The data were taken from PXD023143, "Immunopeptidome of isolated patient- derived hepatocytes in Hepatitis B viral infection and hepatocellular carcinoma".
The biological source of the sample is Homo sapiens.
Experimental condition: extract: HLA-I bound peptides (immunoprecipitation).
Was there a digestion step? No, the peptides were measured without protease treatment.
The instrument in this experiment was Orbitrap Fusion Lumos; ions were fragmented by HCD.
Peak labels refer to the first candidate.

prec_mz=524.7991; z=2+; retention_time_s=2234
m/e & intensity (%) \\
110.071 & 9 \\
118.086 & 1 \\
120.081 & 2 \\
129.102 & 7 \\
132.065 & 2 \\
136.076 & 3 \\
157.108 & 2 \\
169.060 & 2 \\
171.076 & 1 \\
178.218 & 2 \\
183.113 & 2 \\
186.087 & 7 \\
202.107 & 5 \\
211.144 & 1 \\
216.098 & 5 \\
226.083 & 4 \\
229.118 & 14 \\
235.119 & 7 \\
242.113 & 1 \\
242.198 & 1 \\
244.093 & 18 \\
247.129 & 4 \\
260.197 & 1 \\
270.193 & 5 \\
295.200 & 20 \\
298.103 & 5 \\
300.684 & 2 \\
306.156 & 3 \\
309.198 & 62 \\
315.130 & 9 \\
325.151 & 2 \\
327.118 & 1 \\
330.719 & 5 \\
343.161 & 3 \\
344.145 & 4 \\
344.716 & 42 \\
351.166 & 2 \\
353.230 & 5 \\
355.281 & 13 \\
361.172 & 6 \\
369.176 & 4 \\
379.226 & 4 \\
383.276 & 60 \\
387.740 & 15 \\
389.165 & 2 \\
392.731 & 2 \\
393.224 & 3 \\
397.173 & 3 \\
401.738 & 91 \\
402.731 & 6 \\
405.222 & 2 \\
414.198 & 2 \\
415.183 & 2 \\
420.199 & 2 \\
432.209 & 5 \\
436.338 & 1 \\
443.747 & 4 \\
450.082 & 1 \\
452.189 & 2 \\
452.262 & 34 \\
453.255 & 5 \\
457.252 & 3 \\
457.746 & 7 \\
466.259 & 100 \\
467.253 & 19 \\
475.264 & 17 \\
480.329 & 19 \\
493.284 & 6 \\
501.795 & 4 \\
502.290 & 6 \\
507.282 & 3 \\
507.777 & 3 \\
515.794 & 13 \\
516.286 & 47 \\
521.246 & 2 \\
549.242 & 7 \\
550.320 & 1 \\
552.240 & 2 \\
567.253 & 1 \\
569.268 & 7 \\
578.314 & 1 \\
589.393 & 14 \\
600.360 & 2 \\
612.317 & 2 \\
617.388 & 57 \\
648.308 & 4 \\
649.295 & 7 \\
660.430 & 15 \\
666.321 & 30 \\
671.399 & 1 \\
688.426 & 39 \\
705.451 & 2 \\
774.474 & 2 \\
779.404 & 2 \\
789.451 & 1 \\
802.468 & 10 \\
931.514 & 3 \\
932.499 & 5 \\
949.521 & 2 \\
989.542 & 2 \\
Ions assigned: 118.09 y1 | 247.13 y2 | 361.17 y3 | 432.21 y4 | 569.27 y5 | 666.32 y6 | 779.40 y7 | 270.19 b2 | 383.28 b3 | 480.33 b4 | 617.39 b5 | 309.20 b5 2+ | 688.43 b6 | 344.72 b6 2+ | 802.47 b7 | 401.74 b7 2+ | 931.51 b8 | 466.26 b8 2+ | 229.12 y2-H2O | 343.16 y3-H2O | 344.15 y3-NH3 | 414.20 y4-H2O | 415.18 y4-NH3 | 552.24 y5-NH3 | 648.31 y6-H2O | 649.30 y6-NH3 | 325.15 y6-NH3 2+ | 600.36 b5-NH3 | 300.68 b5-NH3 2+ | 671.40 b6-NH3 | 392.73 b7-H2O 2+ | 393.22 b7-NH3 2+ | 457.25 b8-H2O 2+ | 457.75 b8-NH3 2+ | 242.20 a2 | 355.28 a3 | 589.39 a5 | 660.43 a6 | 774.47 a7 | 515.79 prec-H2O 2+ | 516.29 prec-NH3 2+ | 186.09 internal AN | 211.14 internal LP | 216.10 internal NE-CO | 226.08 internal NE-H2O | 235.12 internal PH | 244.09 internal NE | 306.16 internal PHA | 315.13 internal ANE | 420.20 internal PHAN | 452.19 internal HANE | 549.24 internal PHANE | 110.07 imm(H)
Peptide candidates:
  RLLPHANEV - 99%
Modified residues: none; Error: +1.1 ppm; Cleavages seen: 7 of 8; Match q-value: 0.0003; From protein: Apolipoprotein A-IV (APOA4, P06727); Protein's organism: Homo sapiens; Observed mass: 1047.584 Da; Stretches of unproven order: R1-L2